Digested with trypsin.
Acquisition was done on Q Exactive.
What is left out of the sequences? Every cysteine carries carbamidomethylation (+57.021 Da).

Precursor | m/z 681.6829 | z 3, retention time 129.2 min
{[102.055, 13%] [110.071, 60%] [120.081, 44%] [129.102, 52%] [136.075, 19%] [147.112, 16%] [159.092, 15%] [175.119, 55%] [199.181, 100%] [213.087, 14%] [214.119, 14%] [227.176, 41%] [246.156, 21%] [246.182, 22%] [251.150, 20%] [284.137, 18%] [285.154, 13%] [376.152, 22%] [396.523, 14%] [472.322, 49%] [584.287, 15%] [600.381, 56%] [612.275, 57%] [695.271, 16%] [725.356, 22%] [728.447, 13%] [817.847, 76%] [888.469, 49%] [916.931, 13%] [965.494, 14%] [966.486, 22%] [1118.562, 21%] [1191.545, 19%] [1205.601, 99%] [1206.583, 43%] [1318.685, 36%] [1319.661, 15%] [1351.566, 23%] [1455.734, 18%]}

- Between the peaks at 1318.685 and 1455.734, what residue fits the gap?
  The gap is 137.049, which matches histidine (H), residue mass 137.059.

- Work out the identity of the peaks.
  * 102.06 = E immonium
* 110.07 = H immonium
* 136.08 = Y immonium
* 175.12 = y1
* 199.18 = int. LL-CO
* 213.09 = int. PD
* 227.18 = int. LL
* 246.16 = y2
* 251.15 = int. HI
* 376.15 = int. PDY
* 472.32 = y4
* 600.38 = y5
* 612.28 = int. PDYVH
* 725.36 = b6
* 728.45 = y6
* 888.47 = y7
* 965.49 = y16++
* 1118.56 = y9
* 1205.60 = y10
* 1318.69 = y11
* 1455.73 = y12

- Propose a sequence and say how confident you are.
  - IPDYVHISTECQQLLAR	99%

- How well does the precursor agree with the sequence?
  Theory gives m/z 681.6824; the error is then +0.7 ppm.

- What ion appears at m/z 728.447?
  Ion y6 is the peak at m/z 728.447: the last 6 residues (QQLLAR), charge 1+.